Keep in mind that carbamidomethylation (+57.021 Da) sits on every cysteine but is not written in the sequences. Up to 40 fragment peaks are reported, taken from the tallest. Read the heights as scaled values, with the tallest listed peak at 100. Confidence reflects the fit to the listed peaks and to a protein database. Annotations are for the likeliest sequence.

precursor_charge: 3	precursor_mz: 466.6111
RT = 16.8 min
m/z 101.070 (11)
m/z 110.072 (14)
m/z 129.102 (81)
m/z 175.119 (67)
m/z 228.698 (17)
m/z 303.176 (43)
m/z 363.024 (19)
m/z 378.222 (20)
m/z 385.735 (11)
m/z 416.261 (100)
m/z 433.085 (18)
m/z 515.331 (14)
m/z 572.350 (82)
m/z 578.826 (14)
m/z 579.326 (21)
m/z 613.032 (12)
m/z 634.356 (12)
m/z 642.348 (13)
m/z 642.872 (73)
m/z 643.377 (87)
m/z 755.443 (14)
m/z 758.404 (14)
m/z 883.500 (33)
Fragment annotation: 175.119 is y1 +R; 303.176 is y2 +Q; 416.261 is y3 +I; 515.331 is y4 +V; 572.350 is y5 +G; 643.377 is y6 +A; 758.404 is y7 +D; 578.826 is y10^2+ +RLE; 642.872 is y11^2+ +K; 755.443 is b6; 378.222 is b6^2+; 883.500 is b8 +AG; 634.356 is y11-17^2+; 101.070 is imm Q
Interpretation: IKRLEDAGVIQR - high, 99%
Formula: C60H108N20O18; Monoisotopic mass: 1396.8150 Da; Error: -2.6 ppm; Bond coverage: 9 of 11; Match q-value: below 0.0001; Neutral mass: 1396.811 Da; Stretches of unproven order: R3-E5

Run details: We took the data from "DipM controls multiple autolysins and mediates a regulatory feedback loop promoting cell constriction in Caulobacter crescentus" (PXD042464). Origin (species): Caulobacter vibrioides. Sample conditions: strain: NA1000 derivative; material: cells; extract: anti-FLAG co-immunoprecipitation after formaldehyde crosslinking. Digestion protease: trypsin. Instrument used: Q Exactive Plus. Fragmentation used: HCD.